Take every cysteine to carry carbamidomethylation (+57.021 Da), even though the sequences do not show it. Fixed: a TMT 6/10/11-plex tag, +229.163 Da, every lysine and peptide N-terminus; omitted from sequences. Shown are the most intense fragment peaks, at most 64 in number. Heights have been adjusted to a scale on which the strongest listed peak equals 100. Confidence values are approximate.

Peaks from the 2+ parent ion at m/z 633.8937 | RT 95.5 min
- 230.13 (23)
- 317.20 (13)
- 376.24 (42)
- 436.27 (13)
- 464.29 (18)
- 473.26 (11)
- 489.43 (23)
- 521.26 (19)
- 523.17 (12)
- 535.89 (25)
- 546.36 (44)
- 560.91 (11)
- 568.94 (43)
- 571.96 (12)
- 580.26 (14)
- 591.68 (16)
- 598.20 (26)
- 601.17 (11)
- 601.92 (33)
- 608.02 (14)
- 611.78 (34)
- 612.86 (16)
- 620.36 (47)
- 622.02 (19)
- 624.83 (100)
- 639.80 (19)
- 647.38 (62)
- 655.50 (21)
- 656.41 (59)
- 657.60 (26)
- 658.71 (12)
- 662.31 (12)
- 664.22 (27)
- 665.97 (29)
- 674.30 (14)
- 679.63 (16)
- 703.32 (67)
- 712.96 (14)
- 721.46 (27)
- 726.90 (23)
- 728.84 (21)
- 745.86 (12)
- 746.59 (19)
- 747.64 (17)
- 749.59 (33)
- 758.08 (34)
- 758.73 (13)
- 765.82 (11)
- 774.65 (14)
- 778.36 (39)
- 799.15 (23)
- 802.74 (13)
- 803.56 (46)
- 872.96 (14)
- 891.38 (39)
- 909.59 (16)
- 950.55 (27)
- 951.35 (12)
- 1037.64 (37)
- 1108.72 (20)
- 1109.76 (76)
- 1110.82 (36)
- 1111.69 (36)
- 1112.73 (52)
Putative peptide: YQSLGIK
Conf.: 0.45
Other candidates: SFRTGIK (0.15)
Different peptides fit this precursor.
Precursor neutral mass: 1265.773 Da
Identified fragments for the first candidate:
624.83 precursor-H2O++
703.32 b4-H2O
546.36 y3
376.24 y1
778.36 b5
891.38 b6
721.46 b4
489.43 y2
746.59 y5
521.26 b2
580.26 a3

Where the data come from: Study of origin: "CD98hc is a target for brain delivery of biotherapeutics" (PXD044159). Origin (species): Homo sapiens. The digestion used trypsin. Instrument = Orbitrap Fusion; fragmentation = CID. The fragment scans are low resolution (about ±0.5 m/z).